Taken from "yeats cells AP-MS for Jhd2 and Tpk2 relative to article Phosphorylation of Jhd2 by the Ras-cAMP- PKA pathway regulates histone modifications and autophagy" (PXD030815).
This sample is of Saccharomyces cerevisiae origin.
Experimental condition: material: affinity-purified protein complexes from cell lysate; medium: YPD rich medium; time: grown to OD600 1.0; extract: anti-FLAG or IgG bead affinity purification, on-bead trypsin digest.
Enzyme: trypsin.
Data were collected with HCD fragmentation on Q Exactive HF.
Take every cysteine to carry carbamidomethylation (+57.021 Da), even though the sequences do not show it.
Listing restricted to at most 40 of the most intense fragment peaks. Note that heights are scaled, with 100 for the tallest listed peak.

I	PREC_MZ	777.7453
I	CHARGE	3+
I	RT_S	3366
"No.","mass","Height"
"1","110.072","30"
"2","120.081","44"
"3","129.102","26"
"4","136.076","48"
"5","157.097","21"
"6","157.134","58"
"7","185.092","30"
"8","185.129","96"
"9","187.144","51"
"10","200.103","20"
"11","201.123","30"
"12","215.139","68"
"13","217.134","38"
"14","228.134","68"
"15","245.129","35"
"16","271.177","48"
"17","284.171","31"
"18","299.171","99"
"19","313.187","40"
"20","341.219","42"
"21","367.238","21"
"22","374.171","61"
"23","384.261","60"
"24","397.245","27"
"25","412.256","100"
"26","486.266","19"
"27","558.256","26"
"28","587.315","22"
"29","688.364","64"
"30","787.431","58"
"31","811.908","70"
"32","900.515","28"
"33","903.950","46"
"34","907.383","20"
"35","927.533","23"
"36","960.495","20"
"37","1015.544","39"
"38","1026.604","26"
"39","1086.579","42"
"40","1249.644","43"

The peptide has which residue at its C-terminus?
Lysine, i.e. K.

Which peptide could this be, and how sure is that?
1. IAAGVIPSPFEYADIVTTTTHK (secure)

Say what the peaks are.
imm. H at 110.072, imm. F at 120.081, y1-18 at 129.102, imm. Y at 136.076, internal-GV at 157.097, a2 at 157.134, internal-PS at 185.092, b2 at 185.129, internal-AAG at 200.103, internal-VT at 201.123, internal-PF-28 at 217.134, internal-AGV at 228.134, internal-PF at 245.129, y2 at 284.171, internal-AAGV at 299.171, b4 at 313.187, internal-AGVI at 341.219, internal-PFE at 374.171, a5 at 384.261, internal-VIPS at 397.245, b5 at 412.256, y4 at 486.266, internal-PSPFE at 558.256, y5 at 587.315, y6 at 688.364, y7 at 787.431, y14(2+) at 811.908, y8 at 900.515, y16(2+) at 903.950, y17(2+) at 960.495, y9 at 1015.544, y10 at 1086.579, y11 at 1249.644

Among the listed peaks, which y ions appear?
y2, y4, y5, y6, y7, y8, y9, y10, y11, y14, y16 and y17.

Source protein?
Serine hydroxymethyltransferase, cytosolic (SHM2, P37291), residues 227 to 248.

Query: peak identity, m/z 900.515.
It is y8 at m/z 900.515: the last 8 residues (IVTTTTHK), charge 1+.

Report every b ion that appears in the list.
b2, b4 and b5.